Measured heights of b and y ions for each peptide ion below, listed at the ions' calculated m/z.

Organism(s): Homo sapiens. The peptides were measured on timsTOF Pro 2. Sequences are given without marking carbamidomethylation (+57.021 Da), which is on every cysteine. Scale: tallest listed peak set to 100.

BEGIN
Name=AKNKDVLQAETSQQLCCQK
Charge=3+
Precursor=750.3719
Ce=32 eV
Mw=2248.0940
#peak_mz, Abundance, label
435.202, 81, y3
449.261, 100, b8++
526.237, 73, y8++
549.301, 49, b10++
576.760, 31, y9++
595.233, 62, y4
599.825, 27, b11++
656.373, 12, b6
708.317, 30, y5
769.457, 11, b7
827.942, 54, b15++
836.375, 60, y6
987.972, 63, b17++
1025.488, 26, y17++
1051.466, 57, y8
1152.514, 27, y9
1285.675, 27, b12
END

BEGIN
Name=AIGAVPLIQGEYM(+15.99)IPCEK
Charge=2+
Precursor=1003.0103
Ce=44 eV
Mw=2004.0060
#peak_mz, Abundance, label
242.150, 31, b3
313.187, 96, b4
412.255, 100, b5
436.186, 33, y3
509.308, 46, b6
533.239, 92, y4
622.392, 31, b7
646.323, 16, y5
735.476, 58, b8
793.358, 22, y6
863.535, 33, b9
920.556, 33, b10
956.422, 6, y7
1049.599, 17, b11
1085.464, 27, y8
1142.486, 32, y9
1270.544, 31, y10
1383.628, 49, y11
1472.782, 8, b14
1496.712, 27, y12
1593.765, 34, y13
1692.833, 6, y14
END

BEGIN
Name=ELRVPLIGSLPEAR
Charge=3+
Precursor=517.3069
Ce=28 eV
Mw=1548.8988
#peak_mz, Abundance, label
236.629, 95, y4++
246.156, 47, y2
298.182, 70, b5++
375.199, 11, y3
399.235, 12, b3
472.251, 81, y4
498.303, 97, b4
585.336, 60, y5
672.367, 100, y6
708.440, 51, b6
729.389, 16, y7
821.524, 38, b7
842.473, 53, y8
878.546, 26, b8
965.578, 31, b9
END

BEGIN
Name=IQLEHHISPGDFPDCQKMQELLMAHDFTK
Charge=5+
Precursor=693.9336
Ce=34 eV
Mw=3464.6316
#peak_mz, Abundance, label
395.229, 31, y3
425.200, 24, y7++
436.243, 23, b7++
479.759, 46, b8++
481.742, 56, y8++
510.256, 22, y4
528.285, 10, b9++
614.309, 45, b11++
621.336, 33, b5
647.315, 100, y5
666.834, 37, y11++
718.352, 62, y6
732.355, 14, y12++
758.394, 27, b6
849.392, 54, y7
871.478, 46, b7
958.510, 21, b8
962.476, 46, y8
1046.487, 23, y17++
1112.585, 29, b10
1120.021, 49, y18++
1206.045, 42, y20++
1298.087, 10, y22++
1374.651, 10, b23++
END

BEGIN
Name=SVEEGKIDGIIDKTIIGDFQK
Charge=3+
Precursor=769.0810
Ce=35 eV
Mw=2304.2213
#peak_mz, Abundance, label
316.150, 100, b3
525.303, 58, y9++
537.267, 31, y4
594.288, 64, y5
707.372, 17, y6
724.411, 67, y13++
743.393, 17, b7
820.456, 14, y7
838.467, 14, y15++
858.420, 15, b8
931.025, 83, y17++
1028.526, 14, b10
1060.068, 17, y19++
1164.626, 61, y10
1256.637, 31, b12
1384.732, 18, b13
END

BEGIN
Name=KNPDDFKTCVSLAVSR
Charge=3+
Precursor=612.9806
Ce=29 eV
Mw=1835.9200
#peak_mz, Abundance, label
243.145, 5, b2
262.151, 26, y2
361.219, 16, y3
432.257, 37, y4
446.239, 13, y8++
455.225, 34, b4
473.735, 16, b8++
496.763, 50, y9++
545.341, 34, y5
553.750, 66, b9++
560.811, 100, y10++
570.252, 12, b5
603.285, 37, b10++
632.373, 62, y6
634.345, 52, y11++
691.858, 53, y12++
731.441, 23, y7
797.898, 56, y14++
845.415, 46, b7
854.920, 19, y15++
891.472, 32, y8
946.463, 48, b8
992.519, 31, y9
1120.614, 20, y10
1267.683, 12, y11
END

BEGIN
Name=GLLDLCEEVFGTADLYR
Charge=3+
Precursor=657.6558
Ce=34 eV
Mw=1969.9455
#peak_mz, Abundance, label
399.224, 90, b4
451.266, 40, y3
512.308, 39, b5
566.293, 100, y4
637.330, 61, y5
672.339, 53, b6
738.378, 95, y6
795.400, 35, y7
801.381, 53, b7
930.424, 71, b8
942.468, 52, y8
1029.492, 18, b9
1041.536, 16, y9
1299.622, 47, y11
END

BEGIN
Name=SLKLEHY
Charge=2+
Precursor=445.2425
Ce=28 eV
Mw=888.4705
#peak_mz, Abundance, label
319.140, 100, y2
448.183, 89, y3
561.267, 74, y4
571.345, 12, b5
689.362, 50, y5
708.404, 82, b6
END

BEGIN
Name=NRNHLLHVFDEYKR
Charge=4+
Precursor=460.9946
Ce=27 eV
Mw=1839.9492
#peak_mz, Abundance, label
261.630, 76, b4++
298.164, 31, y4++
385.194, 46, b3
443.244, 63, b7++
466.277, 51, y3
522.253, 64, b4
547.275, 57, y8++
566.312, 79, b9++
595.320, 69, y4
623.826, 100, b10++
635.337, 37, b5
710.347, 41, y5
748.421, 39, b6
857.415, 66, y6
956.484, 17, y7
END

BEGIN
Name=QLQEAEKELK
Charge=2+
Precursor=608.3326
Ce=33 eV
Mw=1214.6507
#peak_mz, Abundance, label
260.197, 12, y2
370.208, 33, b3
389.239, 59, y3
499.251, 62, b4
517.334, 83, y4
646.377, 100, y5
699.331, 12, b6
717.414, 51, y6
846.457, 62, y7
956.468, 49, b8
974.515, 30, y8
1087.599, 80, y9
END

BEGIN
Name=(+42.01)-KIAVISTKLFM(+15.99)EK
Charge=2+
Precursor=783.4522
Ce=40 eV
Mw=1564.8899
#peak_mz, Abundance, label
284.197, 100, b2
355.234, 43, b3
454.302, 55, b4
1112.602, 31, y9
1211.670, 11, y10
1282.708, 25, y11
1395.792, 75, y12
END

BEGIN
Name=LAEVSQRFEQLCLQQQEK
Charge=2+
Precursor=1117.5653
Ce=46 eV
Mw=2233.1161
#peak_mz, Abundance, label
404.214, 68, y3
660.331, 70, y5
773.415, 61, y6
933.446, 95, y7
1301.685, 33, b11
1461.715, 36, b12
1574.800, 15, b13
1606.801, 100, y12
END

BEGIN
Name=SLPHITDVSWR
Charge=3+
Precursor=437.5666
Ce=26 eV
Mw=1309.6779
#peak_mz, Abundance, label
361.198, 47, y2
432.235, 85, b8++
448.230, 29, y3
507.262, 39, y8++
547.299, 21, y4
548.319, 9, b5
555.788, 9, y9++
568.790, 41, b10++
649.367, 28, b6
662.326, 61, y5
763.373, 29, y6
764.394, 47, b7
876.457, 100, y7
END